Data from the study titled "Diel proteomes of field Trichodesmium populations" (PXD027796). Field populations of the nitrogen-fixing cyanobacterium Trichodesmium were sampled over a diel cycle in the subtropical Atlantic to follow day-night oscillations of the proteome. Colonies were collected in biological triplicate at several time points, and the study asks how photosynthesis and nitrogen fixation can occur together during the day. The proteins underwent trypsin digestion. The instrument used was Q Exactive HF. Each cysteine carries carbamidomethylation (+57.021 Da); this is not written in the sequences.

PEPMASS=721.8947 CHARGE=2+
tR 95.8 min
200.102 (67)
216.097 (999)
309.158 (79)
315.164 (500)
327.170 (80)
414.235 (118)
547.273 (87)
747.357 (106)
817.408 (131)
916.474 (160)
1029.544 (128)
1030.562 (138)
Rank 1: SQVVIVAAQAEAEK
Est. probability: 90%
PTMs: none; Monoisotopic mass: 1441.7777 Da; Backbone bonds with an ion: 6 of 13; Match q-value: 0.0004; Neutral mass: 1441.775 Da; Residues whose order the peaks leave open: S1-Q2, A7-Q9, A10-K14
Peak identities: internal-AQ = 200.10, b2 = 216.10, b3 = 315.16, b4 = 414.24, y5 = 547.27, y8 = 817.41, y9 = 916.47, y10 = 1029.54